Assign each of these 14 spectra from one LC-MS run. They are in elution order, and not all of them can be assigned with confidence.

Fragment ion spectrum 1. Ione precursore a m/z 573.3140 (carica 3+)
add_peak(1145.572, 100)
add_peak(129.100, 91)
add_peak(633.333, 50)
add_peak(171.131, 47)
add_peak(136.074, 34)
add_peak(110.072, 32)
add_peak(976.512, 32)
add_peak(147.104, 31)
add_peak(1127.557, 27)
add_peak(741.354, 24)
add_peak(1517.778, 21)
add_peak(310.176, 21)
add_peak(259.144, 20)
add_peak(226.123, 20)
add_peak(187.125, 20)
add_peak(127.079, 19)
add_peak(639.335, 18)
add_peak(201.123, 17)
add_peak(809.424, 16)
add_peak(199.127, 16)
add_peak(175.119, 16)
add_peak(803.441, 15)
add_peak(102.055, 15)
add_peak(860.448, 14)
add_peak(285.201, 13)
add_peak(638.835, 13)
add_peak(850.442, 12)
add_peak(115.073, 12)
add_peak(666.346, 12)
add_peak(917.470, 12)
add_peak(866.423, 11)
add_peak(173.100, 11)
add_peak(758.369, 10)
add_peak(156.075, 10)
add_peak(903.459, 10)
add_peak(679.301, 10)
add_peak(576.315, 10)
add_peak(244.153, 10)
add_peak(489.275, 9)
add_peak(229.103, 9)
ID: VVNKDGKPNVQVEYK picked at isotope +1 (strong, 90%)
Modified residues: none; Share of listed intensity explained: 16%; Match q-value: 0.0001
Matched peaks: y2 (310.176), y5 (666.346), y8 (976.512), y11++ (638.835), E immonium (102.055), Y immonium (136.074), y11++ isotope (639.335)

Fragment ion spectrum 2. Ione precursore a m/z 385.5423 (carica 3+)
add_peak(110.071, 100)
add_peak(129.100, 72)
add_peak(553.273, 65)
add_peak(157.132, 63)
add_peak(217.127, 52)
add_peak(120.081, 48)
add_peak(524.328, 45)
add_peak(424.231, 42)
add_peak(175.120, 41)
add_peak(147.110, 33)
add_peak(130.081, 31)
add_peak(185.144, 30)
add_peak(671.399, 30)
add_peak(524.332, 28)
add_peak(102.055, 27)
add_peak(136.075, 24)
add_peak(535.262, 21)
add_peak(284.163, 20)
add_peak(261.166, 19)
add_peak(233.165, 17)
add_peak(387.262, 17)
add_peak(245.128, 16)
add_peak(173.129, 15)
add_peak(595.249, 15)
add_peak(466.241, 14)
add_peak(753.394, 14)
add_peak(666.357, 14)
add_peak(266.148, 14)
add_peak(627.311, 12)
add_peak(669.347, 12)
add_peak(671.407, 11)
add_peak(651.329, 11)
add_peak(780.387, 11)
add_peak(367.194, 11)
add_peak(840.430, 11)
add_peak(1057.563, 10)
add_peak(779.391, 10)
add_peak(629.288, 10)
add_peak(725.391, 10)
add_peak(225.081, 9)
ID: PFLQHTFHK (weak, 60%)
Matched peaks: y1 (147.110), y5 (669.347), y8 (1057.563), b2 (245.128), y5-H2O (651.329), y6-H2O (779.391), y6-NH3 (780.387), H immonium (110.071), F immonium (120.081)

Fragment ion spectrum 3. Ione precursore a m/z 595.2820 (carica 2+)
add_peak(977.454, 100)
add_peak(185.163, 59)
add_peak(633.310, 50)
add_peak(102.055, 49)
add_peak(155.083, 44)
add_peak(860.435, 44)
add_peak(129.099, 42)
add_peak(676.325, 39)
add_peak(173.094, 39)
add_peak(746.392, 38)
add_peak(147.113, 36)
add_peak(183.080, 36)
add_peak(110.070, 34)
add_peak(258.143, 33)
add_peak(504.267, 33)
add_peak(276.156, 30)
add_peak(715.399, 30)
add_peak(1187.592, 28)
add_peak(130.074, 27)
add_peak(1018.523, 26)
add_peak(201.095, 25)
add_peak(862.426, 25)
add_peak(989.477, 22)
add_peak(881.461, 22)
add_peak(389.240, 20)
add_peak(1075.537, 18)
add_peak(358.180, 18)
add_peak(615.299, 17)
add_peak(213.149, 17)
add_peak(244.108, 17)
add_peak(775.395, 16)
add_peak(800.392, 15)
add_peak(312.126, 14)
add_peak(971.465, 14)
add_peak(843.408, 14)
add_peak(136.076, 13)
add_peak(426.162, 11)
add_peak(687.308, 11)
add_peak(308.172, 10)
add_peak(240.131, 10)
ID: EAENLEDIEK (very strong, 99%)
Modified residues: none; Share of listed intensity explained: 39%; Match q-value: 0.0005; Termini: one end was not made by the enzyme
Matched peaks: y1 (147.113), y2 (276.156), y3 (389.240), y4 (504.267), y5 (633.310), y6 (746.392), y7 (860.435), y8 (989.477), y2-H2O (258.143), y5-H2O (615.299), y7-NH3 (843.408), y8-H2O (971.465), b4-H2O (426.162), a1 (102.055), a2 (173.094)

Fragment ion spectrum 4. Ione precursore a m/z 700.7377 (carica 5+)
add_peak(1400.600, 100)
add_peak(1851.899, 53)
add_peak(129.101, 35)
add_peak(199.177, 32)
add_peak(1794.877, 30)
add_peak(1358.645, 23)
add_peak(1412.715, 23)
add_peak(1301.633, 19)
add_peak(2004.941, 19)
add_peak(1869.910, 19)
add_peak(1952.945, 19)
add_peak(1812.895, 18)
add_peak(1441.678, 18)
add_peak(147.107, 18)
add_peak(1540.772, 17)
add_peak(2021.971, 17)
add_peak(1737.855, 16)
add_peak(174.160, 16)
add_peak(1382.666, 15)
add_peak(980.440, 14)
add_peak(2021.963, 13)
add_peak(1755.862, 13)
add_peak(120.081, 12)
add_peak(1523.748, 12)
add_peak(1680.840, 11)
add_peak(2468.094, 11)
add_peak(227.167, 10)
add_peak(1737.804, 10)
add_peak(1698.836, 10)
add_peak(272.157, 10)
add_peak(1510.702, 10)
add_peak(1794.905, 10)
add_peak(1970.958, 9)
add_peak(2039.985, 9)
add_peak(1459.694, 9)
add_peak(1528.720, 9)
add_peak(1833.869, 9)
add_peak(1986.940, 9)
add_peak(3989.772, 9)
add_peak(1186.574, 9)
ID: unknown

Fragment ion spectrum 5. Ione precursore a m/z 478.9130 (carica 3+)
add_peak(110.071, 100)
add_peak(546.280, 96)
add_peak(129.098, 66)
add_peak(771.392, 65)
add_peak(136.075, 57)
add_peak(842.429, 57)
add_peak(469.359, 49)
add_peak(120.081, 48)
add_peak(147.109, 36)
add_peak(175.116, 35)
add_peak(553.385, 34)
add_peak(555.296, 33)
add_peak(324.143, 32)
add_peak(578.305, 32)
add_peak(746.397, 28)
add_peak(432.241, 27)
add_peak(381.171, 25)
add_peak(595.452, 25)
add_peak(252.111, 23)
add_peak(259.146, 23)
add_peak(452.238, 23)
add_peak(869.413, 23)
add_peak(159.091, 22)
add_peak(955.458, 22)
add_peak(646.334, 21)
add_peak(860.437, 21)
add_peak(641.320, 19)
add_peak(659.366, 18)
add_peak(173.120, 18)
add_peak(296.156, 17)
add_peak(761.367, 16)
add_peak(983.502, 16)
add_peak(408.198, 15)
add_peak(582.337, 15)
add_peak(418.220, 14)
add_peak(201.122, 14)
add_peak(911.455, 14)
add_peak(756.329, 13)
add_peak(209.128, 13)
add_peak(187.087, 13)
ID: unassigned

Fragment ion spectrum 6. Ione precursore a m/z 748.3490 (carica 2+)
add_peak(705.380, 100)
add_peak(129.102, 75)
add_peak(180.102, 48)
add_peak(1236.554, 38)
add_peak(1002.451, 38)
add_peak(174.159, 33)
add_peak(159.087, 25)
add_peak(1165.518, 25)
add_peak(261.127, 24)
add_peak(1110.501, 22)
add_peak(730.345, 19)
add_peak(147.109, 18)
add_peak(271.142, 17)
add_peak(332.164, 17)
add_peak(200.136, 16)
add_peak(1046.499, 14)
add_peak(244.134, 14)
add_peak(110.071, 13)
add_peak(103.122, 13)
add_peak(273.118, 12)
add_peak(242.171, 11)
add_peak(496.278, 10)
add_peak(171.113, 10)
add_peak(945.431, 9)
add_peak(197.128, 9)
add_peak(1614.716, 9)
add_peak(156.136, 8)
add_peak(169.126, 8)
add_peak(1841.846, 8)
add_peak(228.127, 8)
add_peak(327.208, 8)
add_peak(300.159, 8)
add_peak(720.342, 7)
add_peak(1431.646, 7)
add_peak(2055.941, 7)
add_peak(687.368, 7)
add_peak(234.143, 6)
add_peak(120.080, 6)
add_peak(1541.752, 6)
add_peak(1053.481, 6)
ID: SANLGSM[Oxidation]VEDIESK (strong, 90%)
Modified residues: oxidation on M7; Share of listed intensity explained: 19%; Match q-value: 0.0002; Termini: one end was not made by the enzyme
Matched peaks: y2 (234.143), y6 (720.342), y9 (1053.481), y10 (1110.501), b3 (273.118), y1-H2O (129.102), y10-CH4SO (1046.499)

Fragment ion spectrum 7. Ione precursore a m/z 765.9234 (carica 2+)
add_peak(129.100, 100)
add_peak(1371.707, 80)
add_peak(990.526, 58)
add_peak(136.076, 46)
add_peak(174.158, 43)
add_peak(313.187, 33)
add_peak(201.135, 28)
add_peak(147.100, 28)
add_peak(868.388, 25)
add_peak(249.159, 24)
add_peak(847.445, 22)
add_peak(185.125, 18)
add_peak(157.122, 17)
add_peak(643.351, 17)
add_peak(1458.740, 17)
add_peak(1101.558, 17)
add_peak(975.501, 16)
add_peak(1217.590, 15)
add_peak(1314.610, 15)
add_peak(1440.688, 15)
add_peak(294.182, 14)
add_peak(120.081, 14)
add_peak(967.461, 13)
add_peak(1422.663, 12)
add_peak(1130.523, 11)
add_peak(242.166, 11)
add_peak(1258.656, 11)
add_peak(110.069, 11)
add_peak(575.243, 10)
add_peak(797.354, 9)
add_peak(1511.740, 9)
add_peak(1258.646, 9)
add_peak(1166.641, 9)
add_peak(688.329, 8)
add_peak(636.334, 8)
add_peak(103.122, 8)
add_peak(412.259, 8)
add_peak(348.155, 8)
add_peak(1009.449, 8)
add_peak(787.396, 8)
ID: ALQVQPAQYDIVGK picked at isotope +1 (moderate, 70%)
Matched peaks: y9 (990.526), b2 (185.125), b3 (313.187), b4 (412.259), y10-NH3 (1101.558), int PAQYD (575.243), int PAQYDI (688.329), Y immonium (136.076)

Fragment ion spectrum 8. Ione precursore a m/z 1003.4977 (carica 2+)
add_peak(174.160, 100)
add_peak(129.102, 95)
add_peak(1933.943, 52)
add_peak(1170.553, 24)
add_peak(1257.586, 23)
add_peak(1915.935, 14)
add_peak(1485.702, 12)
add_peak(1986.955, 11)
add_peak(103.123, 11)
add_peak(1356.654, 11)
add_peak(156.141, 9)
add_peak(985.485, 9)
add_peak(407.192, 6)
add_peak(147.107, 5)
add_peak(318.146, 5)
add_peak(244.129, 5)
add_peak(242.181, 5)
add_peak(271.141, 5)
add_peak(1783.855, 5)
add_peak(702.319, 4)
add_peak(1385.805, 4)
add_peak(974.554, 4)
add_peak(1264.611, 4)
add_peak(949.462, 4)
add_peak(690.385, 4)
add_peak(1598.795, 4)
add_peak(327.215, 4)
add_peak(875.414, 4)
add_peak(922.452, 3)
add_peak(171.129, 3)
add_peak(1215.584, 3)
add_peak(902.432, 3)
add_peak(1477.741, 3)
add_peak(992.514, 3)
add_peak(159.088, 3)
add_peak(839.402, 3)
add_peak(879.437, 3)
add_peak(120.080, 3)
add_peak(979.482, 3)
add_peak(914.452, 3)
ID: YTAAIEVSPSNAVYYSNR picked at isotope +1 (strong, 90%)
Modified residues: none; Share of listed intensity explained: 18%; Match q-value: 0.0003
Matched peaks: y5 (702.319), y10 (1170.553), y11 (1257.586), y12 (1356.654), y13 (1485.702), b4 (407.192), b3-H2O (318.146)

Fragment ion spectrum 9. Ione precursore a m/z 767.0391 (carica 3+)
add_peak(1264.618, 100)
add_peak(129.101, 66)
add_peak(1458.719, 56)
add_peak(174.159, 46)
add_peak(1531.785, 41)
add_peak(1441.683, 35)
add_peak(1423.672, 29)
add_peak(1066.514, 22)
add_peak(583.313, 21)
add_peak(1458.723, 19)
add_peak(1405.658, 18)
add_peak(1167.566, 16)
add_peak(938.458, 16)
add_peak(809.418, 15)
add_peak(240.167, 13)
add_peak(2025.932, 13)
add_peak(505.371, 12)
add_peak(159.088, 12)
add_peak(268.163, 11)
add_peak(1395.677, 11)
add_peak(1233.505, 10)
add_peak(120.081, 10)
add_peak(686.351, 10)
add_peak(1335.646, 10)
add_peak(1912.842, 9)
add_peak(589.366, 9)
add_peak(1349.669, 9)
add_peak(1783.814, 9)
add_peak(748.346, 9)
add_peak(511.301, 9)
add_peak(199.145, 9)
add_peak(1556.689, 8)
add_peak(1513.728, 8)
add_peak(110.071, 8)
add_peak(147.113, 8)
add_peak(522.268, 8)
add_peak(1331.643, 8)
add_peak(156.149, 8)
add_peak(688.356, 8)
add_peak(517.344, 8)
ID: SAILENLGGNHENTDIGHFMK picked at isotope +2 (moderate, 80%)
Matched peaks: y1 (147.113), y14 (1556.689), y16 (1783.814), y17 (1912.842), y18 (2025.932), y1-H2O (129.101), b13-H2O (1331.643), H immonium (110.071), F immonium (120.081)

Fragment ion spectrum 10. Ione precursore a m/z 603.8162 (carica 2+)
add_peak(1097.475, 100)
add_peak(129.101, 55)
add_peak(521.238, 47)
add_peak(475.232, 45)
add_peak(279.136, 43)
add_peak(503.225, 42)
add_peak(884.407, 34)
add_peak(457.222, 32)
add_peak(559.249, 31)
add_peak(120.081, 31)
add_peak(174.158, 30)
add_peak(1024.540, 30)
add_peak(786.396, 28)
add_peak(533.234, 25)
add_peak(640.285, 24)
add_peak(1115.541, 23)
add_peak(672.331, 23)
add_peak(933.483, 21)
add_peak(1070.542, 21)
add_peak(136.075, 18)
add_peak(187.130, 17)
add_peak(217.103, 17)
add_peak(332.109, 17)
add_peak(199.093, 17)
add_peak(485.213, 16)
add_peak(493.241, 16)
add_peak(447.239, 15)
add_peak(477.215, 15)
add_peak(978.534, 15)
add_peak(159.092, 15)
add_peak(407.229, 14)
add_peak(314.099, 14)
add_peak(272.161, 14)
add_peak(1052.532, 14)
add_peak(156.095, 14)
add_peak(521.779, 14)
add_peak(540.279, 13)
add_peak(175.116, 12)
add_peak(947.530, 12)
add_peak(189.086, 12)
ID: DTDLELLKPY (weak, 45%)
Matched peaks: y2 (279.136), y3 (407.229), b3 (332.109), b3-H2O (314.099), a2 (189.086), Y immonium (136.075)

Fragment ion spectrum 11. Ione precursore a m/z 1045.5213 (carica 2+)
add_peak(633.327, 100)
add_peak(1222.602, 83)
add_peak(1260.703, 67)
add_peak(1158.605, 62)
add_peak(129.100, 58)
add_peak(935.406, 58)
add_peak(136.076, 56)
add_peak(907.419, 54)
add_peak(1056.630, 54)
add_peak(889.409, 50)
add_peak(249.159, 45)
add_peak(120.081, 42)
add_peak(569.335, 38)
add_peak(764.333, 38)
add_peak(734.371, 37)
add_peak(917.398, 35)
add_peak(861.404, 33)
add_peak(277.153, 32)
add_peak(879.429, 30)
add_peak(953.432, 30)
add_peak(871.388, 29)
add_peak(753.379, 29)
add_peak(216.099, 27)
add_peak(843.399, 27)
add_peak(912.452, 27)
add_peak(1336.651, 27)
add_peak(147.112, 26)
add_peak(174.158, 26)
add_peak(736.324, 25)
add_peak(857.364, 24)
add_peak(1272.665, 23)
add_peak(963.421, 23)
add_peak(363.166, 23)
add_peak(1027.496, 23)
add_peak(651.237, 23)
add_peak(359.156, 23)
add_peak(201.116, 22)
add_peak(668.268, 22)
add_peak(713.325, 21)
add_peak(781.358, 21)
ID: YLSQFLNPDYLTPELM[Oxidation]K picked at isotope +2 (weak, 50%); YLSQ[Deamidated]FLNPDYLTPELM[Oxidation]K picked at isotope +1 (very weak, 30%); YLSQFLNPDYLTP[Oxidation]ELMK picked at isotope +2 (very weak, 5%)
Matched peaks, taking the likeliest candidate: y1 (147.112), y5 (633.327), y6 (734.371), y10 (1222.602), y11 (1336.651), b2 (277.153), y10-CH4SO (1158.605), a2 (249.159), int SQF (363.166), F immonium (120.081), Y immonium (136.076)

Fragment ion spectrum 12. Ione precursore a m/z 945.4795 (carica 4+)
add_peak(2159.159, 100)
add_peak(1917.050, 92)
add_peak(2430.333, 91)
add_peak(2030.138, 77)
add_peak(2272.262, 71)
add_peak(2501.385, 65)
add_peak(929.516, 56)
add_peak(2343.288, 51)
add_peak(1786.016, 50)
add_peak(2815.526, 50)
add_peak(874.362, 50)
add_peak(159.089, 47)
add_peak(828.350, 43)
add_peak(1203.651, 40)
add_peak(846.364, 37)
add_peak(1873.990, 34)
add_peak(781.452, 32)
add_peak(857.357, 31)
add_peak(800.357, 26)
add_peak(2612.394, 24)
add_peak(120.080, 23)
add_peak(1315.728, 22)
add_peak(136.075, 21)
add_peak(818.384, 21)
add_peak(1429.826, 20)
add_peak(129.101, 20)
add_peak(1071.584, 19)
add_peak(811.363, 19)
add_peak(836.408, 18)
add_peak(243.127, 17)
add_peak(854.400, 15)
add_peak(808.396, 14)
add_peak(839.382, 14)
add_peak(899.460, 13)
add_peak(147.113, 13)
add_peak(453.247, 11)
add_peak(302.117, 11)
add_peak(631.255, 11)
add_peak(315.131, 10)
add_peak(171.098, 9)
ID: GSWDGQYGLGEQASALEIMN[Deamidated]QLLIHERPPPLTEK (moderate, 70%); GSWDGQYGLGEQASALEIMNQ[Deamidated]LLIHERPPPLTEK (very weak, 10%)
These differ only in where the modification sits.
Matched peaks, taking the likeliest candidate: y1 (147.113), y7 (781.452), y10 (1203.651), y12 (1429.826), y15 (1786.016), y16 (1917.050), y17 (2030.138), y18 (2159.159), y19 (2272.262), y20 (2343.288), y21 (2430.333), y22 (2501.385), y25 (2815.526), b6 (631.255), y18-NH3++ (1071.584), y23-NH3 (2612.394), int WD (302.117), int GEQ (315.131), Y immonium (136.075), W immonium (159.089)

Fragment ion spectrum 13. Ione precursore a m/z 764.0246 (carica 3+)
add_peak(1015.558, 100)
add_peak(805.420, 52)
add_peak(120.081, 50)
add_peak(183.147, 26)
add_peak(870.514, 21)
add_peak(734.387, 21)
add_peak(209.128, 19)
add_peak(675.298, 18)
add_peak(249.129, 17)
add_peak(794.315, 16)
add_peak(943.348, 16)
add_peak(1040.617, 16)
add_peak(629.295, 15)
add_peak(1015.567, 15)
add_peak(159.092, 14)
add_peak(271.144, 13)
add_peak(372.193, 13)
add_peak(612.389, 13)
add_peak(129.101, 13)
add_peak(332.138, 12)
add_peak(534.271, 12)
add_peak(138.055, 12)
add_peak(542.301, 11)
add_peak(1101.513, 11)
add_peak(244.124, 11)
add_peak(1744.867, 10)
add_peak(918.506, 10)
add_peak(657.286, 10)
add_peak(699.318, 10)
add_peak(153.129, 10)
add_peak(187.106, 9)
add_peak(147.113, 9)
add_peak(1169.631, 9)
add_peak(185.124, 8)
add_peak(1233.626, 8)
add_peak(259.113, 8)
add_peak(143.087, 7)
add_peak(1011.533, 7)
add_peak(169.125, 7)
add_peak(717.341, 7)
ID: EFGFSDEMIAM[Oxidation]PIASLSGGWK picked at isotope +1 (strong, 90%)
Modified residues: oxidation on M11; Share of listed intensity explained: 50%; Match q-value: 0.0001
Matched peaks: y1 (147.113), y5 (534.271), y7 (734.387), y8 (805.420), y9 (918.506), y10 (1015.558), y12 (1233.626), b8 (943.348), y1-H2O (129.101), y12-CH4SO (1169.631), y17-CH4SO (1744.867), b2-H2O (259.113), F immonium (120.081), W immonium (159.092)

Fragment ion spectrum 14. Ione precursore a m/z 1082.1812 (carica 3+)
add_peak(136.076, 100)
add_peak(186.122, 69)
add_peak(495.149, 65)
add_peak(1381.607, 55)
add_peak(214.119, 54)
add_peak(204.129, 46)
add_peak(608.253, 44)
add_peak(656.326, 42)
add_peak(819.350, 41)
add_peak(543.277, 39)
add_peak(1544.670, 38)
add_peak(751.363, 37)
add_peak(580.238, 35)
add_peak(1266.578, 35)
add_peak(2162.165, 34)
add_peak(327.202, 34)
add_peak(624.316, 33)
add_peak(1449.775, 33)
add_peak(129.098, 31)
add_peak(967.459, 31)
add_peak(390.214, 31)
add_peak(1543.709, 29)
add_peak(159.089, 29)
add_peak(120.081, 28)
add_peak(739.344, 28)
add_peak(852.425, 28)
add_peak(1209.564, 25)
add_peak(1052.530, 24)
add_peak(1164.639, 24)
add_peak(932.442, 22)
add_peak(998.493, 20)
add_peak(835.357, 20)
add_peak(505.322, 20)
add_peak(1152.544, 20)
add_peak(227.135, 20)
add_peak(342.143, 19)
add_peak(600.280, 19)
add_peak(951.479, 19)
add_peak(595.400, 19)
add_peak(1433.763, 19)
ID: NVLTDIPEDTVNYLIYN[Deamidated]GGGQDLDSFWGK (strong, 90%)
Modified residues: deamidation on N17; Share of listed intensity explained: 50%
Matched peaks: y3 (390.214), y5 (624.316), y6 (739.344), y7 (852.425), y8 (967.459), y10 (1152.544), y11 (1209.564), y12 (1266.578), y13 (1381.607), y14 (1544.670), b2 (214.119), b3 (327.202), b5 (543.277), a2 (186.122), F immonium (120.081), Y immonium (136.076), W immonium (159.089)

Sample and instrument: enzyme=trypsin.